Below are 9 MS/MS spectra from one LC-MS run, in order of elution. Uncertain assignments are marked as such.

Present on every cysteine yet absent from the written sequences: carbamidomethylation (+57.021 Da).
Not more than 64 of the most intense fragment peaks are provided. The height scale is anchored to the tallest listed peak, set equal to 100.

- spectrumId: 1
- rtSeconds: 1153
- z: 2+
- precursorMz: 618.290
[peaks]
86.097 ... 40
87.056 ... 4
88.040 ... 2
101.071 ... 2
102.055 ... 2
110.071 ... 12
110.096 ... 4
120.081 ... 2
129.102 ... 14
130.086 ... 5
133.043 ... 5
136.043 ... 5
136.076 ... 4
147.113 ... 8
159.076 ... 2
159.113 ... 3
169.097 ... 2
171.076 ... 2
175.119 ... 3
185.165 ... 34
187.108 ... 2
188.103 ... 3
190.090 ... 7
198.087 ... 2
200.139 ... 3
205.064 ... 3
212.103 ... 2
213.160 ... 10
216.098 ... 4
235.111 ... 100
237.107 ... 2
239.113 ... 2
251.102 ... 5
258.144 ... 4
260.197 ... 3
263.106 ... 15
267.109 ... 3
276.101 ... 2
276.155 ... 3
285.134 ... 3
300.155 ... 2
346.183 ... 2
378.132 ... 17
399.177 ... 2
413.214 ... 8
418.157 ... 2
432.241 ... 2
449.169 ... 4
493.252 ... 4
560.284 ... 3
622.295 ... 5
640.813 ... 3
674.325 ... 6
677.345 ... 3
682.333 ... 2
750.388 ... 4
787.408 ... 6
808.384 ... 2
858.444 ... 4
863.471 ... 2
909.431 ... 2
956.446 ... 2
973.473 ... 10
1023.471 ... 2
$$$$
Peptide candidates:
  M[+31.9898]VDALNFHEK (confidence 0.85)
Labelled peaks:
y(1)	147.113
y(2)	276.155
y(3)	413.214
y(4)	560.284
y(5)	674.325
y(6)	787.408
y(7)	858.444
y(8)	973.473
b(2)	263.106
b(3)	378.132
b(4)	449.169
y(1)-H2O	129.102
y(1)-NH3	130.086
y(2)-H2O	258.144
y(8)-NH3	956.446
a(1)	136.043
a(2)	235.111
internal-HE-CO	239.113
internal-HE	267.109
internal-FH	285.134
internal-DAL	300.155
internal-NFH	399.177
immonium L/I	86.097
immonium N	87.056
immonium D	88.040
immonium E	102.055
immonium H	110.071
immonium F	120.081

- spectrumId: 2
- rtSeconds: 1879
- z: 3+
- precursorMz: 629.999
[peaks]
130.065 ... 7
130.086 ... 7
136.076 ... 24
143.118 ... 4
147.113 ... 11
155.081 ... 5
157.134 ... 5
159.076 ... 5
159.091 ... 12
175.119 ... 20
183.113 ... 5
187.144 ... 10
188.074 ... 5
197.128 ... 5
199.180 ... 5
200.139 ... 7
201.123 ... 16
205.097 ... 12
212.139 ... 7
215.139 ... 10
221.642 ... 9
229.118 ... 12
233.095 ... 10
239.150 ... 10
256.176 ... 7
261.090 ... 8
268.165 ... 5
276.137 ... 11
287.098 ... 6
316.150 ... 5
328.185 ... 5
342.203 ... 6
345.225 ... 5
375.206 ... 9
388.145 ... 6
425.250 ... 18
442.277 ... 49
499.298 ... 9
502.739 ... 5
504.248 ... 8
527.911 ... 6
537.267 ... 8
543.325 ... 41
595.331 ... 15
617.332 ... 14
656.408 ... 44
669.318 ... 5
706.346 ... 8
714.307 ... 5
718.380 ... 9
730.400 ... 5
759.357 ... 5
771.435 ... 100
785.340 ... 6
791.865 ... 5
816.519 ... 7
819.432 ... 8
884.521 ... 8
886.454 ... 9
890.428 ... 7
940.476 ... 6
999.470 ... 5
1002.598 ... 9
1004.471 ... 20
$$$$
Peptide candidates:
  M[+15.9949]KVEITGN[+0.9840]NIDITPGIR (confidence 0.90)
  M[+15.9949]KVEITGNN[+0.9840]IDITPGIR (confidence 0.05)
Labelled peaks, taking the likeliest candidate:
y(1)	175.119
y(3)	345.225
y(4)	442.277
y(4)++	221.642
y(5)	543.325
y(6)	656.408
y(7)	771.435
y(8)	884.521
b(2)	276.137
b(3)	375.206
b(4)	504.248
b(5)	617.332
b(6)	718.380
b(8)	890.428
b(9)	1004.471
b(9)++	502.739
y(4)-NH3	425.250
b(2)-CH4SO	212.139
b(9)-CH4SO	940.476
internal-PG	155.081
internal-TG	159.076
internal-IT-CO	187.144
internal-IT-H2O	197.128
internal-VE-CO	201.123
internal-IT	215.139
internal-VE	229.118
internal-PGI	268.165
internal-GN[+0.9840]N	287.098
internal-VEI	342.203
internal-TGN[+0.9840]N	388.145

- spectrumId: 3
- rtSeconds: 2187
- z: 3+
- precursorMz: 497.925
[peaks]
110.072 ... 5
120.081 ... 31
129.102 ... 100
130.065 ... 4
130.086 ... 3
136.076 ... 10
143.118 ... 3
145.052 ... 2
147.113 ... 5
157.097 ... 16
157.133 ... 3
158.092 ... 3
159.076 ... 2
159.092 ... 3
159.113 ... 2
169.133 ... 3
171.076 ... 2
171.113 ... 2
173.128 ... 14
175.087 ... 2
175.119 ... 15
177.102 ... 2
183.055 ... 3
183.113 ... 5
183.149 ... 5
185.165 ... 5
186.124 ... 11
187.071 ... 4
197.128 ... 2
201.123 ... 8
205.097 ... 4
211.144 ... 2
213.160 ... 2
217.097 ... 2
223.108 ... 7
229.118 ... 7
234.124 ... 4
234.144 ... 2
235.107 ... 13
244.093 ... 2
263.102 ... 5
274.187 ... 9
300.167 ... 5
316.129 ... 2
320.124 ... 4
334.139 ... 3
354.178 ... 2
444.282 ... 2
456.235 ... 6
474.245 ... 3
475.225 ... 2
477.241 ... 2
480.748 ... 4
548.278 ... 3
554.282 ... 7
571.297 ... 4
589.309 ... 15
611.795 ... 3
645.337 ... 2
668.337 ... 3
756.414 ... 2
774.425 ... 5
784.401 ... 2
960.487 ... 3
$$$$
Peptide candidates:
  GVLDFGEGKPW[+31.9898]VR (confidence 0.90)
Labelled peaks:
y(1)	175.119
y(2)	274.187
y(6)	774.425
y(8)	960.487
y(8)++	480.748
y(9)++	554.282
y(10)++	611.795
y(11)++	668.337
b(2)	157.097
y(1)-NH3	158.092
y(3)-H2O	474.245
y(3)-NH3	475.225
y(4)-H2O	571.297
a(2)	129.102
internal-GE-CO	159.076
internal-FG-CO	177.102
internal-VL-CO	185.165
internal-GK	186.124
internal-GE	187.071
internal-LD-CO	201.123
internal-FG	205.097
internal-VL	213.160
internal-LD	229.118
internal-DF-CO	235.107
internal-GEG	244.093
internal-DF	263.102
internal-PW[+31.9898]	316.129
internal-DFG	320.124
internal-FGE	334.139
immonium F	120.081
immonium W	159.092

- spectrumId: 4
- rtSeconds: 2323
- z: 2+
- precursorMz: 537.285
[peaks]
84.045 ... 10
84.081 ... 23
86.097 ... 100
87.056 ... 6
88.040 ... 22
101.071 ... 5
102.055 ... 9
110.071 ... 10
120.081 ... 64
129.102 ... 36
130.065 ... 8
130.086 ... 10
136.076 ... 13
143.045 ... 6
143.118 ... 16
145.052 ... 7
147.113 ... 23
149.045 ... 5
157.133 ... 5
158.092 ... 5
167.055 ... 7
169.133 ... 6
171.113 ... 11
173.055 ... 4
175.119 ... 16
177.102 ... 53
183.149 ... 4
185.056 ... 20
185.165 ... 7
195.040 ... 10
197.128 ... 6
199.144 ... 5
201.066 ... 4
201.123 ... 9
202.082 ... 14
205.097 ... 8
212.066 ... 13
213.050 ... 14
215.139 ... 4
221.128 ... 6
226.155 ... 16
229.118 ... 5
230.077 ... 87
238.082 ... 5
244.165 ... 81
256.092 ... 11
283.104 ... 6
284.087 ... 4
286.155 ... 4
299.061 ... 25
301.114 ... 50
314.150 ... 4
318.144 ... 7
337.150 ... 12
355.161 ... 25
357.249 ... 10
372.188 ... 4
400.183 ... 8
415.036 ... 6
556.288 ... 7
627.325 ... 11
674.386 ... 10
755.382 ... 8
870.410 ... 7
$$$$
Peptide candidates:
  DNAVVW[+31.9898]LPK (confidence 0.90)
Labelled peaks:
y(1)	147.113
y(2)	244.165
y(3)	357.249
y(5)	674.386
b(2)	230.077
b(3)	301.114
b(4)	400.183
y(1)-H2O	129.102
y(1)-NH3	130.086
y(2)-H2O	226.155
b(2)-H2O	212.066
b(2)-NH3	213.050
b(3)-H2O	283.104
b(3)-NH3	284.087
a(1)	88.040
a(2)	202.082
a(4)	372.188
internal-AV-CO	143.118
internal-AV	171.113
internal-VV	199.144
internal-VW[+31.9898]	318.144
immonium K-NH3	84.081
immonium L/I	86.097
immonium N	87.056

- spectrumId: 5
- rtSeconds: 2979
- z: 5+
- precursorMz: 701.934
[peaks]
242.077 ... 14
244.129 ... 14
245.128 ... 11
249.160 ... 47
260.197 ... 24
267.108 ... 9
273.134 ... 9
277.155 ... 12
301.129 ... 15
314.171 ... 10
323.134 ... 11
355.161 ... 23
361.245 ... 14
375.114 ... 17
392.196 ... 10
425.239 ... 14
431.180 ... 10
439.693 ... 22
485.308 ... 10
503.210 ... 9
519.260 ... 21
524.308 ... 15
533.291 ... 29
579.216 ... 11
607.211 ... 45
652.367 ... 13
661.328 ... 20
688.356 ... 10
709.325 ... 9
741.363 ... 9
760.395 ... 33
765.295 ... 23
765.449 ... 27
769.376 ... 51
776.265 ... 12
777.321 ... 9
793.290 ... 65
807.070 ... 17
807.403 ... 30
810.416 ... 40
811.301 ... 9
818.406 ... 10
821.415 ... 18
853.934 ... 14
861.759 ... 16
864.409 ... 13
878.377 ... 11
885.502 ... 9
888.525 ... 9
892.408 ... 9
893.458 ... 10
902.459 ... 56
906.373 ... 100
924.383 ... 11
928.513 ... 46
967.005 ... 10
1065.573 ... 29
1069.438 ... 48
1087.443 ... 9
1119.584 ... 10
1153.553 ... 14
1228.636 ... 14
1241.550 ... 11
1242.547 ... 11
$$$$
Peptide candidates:
  EN[+0.9840]NEHWIYIGSDDKPSPFFYHYIQYTLK (confidence 0.50)
  ENN[+0.9840]EHWIYIGSDDKPSPFFYHYIQYTLK (confidence 0.45)
Labelled peaks, taking the likeliest candidate:
y(2)	260.197
y(3)	361.245
y(4)	524.308
y(5)	652.367
y(6)	765.449
y(7)	928.513
y(8)	1065.573
y(8)++	533.291
y(9)	1228.636
y(10)++	688.356
y(12)++	810.416
y(13)++	853.934
y(14)++	902.459
y(19)++	1153.553
y(19)+++	769.376
y(20)+++	807.070
b(6)	811.301
b(7)	924.383
b(8)	1087.443
y(14)-H2O++	893.458
b(5)-H2O	607.211
b(6)-H2O	793.290
b(7)-H2O	906.373
b(8)-H2O	1069.438
internal-DK	244.129
internal-PF	245.128
internal-IY-CO	249.160
internal-EH	267.108
internal-YH-CO	273.134
internal-IY	277.155
internal-YH	301.129
internal-GSDD	375.114
internal-PFF	392.196
y(20)+++ isotope	807.403

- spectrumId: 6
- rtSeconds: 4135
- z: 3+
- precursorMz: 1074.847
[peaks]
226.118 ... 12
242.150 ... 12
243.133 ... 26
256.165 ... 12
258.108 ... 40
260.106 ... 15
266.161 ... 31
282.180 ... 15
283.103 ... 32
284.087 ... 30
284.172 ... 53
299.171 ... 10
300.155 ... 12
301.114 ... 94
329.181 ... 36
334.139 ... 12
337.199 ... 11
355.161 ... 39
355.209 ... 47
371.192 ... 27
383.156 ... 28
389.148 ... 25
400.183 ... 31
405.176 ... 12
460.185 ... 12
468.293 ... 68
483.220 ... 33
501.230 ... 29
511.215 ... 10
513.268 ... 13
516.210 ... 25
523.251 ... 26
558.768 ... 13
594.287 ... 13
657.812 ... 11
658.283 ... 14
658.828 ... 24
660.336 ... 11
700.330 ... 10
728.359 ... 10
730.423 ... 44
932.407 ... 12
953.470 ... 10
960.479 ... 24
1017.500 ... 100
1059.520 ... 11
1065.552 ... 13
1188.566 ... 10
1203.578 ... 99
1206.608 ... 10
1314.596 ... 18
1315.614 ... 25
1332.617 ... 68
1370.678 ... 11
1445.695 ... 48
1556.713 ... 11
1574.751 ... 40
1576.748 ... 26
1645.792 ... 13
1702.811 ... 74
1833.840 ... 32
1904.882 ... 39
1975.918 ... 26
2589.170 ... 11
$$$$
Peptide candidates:
  SIQGDVQFADALAAMGAEIEWGDDYVIAHK via the M+2 peak (confidence 0.99)
Labelled peaks:
y(2)	284.172
y(3)	355.209
y(4)	468.293
y(6)	730.423
y(8)	960.479
y(9)	1017.500
y(10)	1203.578
y(11)	1332.617
y(12)	1445.695
y(13)	1574.751
y(14)	1645.792
y(15)	1702.811
y(16)	1833.840
y(17)	1904.882
y(18)	1975.918
b(3)	329.181
b(5)	501.230
b(7)	728.359
y(2)-H2O	266.161
y(3)-H2O	337.199
y(11)-H2O++	657.812
b(5)-H2O	483.220
internal-IQ	242.150
internal-EI	243.133
internal-ALA	256.165
internal-ADA	258.108
internal-AMG	260.106
internal-IQG	299.171
internal-DAL	300.155
internal-QGD	301.114
internal-FAD	334.139
internal-ADAL	371.192
internal-MGAE	389.148
internal-QGDV	400.183
internal-FADA	405.176

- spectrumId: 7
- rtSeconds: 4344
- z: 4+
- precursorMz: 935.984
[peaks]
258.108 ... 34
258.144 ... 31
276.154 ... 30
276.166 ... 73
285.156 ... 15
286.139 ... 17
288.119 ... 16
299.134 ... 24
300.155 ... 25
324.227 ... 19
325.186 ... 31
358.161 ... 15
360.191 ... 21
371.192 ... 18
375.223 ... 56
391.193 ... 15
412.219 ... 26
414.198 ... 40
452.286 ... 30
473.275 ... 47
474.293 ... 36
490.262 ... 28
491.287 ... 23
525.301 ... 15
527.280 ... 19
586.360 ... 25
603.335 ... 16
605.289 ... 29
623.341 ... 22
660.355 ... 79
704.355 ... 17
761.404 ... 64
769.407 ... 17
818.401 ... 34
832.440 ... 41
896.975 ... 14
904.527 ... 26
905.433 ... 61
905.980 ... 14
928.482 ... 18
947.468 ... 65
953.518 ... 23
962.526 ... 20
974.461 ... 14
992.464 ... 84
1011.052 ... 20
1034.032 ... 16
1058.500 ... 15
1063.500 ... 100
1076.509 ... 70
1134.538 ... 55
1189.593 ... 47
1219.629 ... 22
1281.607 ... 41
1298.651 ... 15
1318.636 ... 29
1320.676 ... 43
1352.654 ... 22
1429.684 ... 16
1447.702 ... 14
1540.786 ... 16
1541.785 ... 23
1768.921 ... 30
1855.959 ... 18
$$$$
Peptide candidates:
  NIGEILELAGCDRLTISPNLLQELEDATGEVVEK via the M+2 peak (confidence 0.95)
Labelled peaks:
y(2)	276.154
y(3)	375.223
y(4)	474.293
y(5)	603.335
y(6)	660.355
y(7)	761.404
y(8)	832.440
y(9)	947.468
y(10)	1076.509
y(11)	1189.593
y(12)	1318.636
b(3)	285.156
b(4)	414.198
b(5)	527.280
b(7)	769.407
b(16)	1768.921
b(17)	1855.959
b(17)++	928.482
b(19)++	1034.032
y(2)-H2O	258.144
y(10)-H2O	1058.500
b(6)-NH3	623.341
internal-QE	258.108
internal-GEV	286.139
internal-DAT	288.119
internal-SPN	299.134
internal-IGE	300.155
internal-PNL	325.186
internal-LED	358.161
internal-LQE	371.192
internal-ISPN	412.219

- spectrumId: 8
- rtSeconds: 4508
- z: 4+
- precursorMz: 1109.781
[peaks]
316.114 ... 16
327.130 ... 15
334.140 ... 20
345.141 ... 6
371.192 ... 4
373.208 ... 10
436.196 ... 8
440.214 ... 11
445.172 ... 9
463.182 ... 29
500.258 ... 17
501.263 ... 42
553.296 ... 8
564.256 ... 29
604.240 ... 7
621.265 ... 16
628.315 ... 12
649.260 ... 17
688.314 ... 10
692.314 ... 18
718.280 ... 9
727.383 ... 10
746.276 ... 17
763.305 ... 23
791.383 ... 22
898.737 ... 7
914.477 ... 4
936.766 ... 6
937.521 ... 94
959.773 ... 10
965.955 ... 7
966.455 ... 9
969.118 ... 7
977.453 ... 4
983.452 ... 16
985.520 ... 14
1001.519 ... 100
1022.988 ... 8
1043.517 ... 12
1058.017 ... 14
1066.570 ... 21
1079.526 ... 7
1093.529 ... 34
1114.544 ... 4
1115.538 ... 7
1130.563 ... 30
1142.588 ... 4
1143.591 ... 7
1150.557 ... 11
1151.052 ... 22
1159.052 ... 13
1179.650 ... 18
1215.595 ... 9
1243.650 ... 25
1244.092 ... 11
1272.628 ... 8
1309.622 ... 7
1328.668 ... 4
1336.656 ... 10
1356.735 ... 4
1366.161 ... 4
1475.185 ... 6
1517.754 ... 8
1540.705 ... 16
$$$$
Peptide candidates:
  FGEEWNPNDIISLETMLAEHHN[+0.9840]DIAAMILEPIVQGAGGM[+15.9949]R (confidence 0.50)
  FGEEWNPN[+0.9840]DIISLETMLAEHHNDIAAMILEPIVQGAGGM[+15.9949]R (confidence 0.25)
Labelled peaks, taking the likeliest candidate:
y(4)	436.196
y(6)	564.256
y(7)	692.314
y(8)	791.383
y(10)	1001.519
y(10)++	501.263
y(11)	1130.563
y(12)	1243.650
y(13)	1356.735
y(28)++	1517.754
b(3)	334.140
b(4)	463.182
b(5)	649.260
b(6)	763.305
b(23)+++	898.737
b(26)++	1475.185
b(27)++	1540.705
y(6)-CH4SO	500.258
y(7)-CH4SO	628.315
y(8)-CH4SO	727.383
y(10)-CH4SO	937.521
y(11)-CH4SO	1066.570
y(12)-CH4SO	1179.650
y(21)-NH3++	1115.538
b(4)-H2O	445.172
b(6)-NH3	746.276
a(5)	621.265
internal-GEE	316.114
internal-PND	327.130
internal-DIAA	371.192
internal-PNDI	440.214
internal-PNDII	553.296

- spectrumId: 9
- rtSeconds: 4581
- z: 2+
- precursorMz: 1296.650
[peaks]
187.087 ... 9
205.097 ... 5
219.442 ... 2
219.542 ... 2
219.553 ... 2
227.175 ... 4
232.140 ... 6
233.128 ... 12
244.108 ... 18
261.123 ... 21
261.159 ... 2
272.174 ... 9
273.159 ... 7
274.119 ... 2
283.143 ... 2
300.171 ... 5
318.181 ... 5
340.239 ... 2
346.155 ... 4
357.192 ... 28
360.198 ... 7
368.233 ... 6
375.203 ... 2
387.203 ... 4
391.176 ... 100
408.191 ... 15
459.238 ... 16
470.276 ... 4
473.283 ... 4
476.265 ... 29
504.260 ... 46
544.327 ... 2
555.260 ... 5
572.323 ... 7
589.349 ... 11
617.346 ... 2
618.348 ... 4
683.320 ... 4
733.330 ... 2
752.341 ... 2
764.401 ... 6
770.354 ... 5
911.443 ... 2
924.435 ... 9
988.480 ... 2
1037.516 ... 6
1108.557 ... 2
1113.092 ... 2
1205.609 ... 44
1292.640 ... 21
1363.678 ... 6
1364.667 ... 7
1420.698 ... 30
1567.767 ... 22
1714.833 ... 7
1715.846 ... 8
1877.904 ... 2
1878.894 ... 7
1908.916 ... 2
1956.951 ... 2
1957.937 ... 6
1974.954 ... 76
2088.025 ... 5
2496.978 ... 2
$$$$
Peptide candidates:
  FGWLIPYFFGASPALCGSFIQGR via the M+1 peak (confidence 0.99)
Labelled peaks:
y(2)	232.140
y(3)	360.198
y(4)	473.283
y(7)	764.401
y(8)	924.435
y(9)	1037.516
y(10)	1108.557
y(11)	1205.609
y(12)	1292.640
y(13)	1363.678
y(14)	1420.698
y(15)	1567.767
y(16)	1714.833
y(17)	1877.904
y(18)	1974.954
y(19)	2088.025
b(2)	205.097
b(3)	391.176
b(4)	504.260
b(5)	617.346
y(18)-H2O	1956.951
y(18)-NH3	1957.937
b(2)-H2O	187.087
a(4)	476.265
a(5)	589.349
internal-LI	227.175
internal-PY-CO	233.128
internal-GW	244.108
internal-PY	261.123
internal-FI	261.159
internal-WL-CO	272.174
internal-WL	300.171
internal-GWL	357.192
internal-PYF	408.191
internal-GWLI	470.276
internal-PYFF	555.260
internal-PYFFGA	683.320
b(5) isotope	618.348
y(16) isotope	1715.846
y(17) isotope	1878.894

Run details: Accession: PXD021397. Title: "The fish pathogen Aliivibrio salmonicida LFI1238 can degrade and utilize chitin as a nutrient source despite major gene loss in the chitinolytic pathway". The sample analysed here came from Aliivibrio salmonicida LFI1238. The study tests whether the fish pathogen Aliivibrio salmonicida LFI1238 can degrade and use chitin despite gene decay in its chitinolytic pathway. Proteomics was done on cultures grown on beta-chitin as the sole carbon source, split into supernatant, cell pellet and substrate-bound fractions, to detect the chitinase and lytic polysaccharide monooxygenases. The sample: strain: LFI1238; medium: minimal medium with 1% beta-chitin as sole carbon source; time: mid-exponential phase. Digestion of the proteins employed trypsin. For these measurements the instrument was Q Exactive and fragmentation was done by HCD.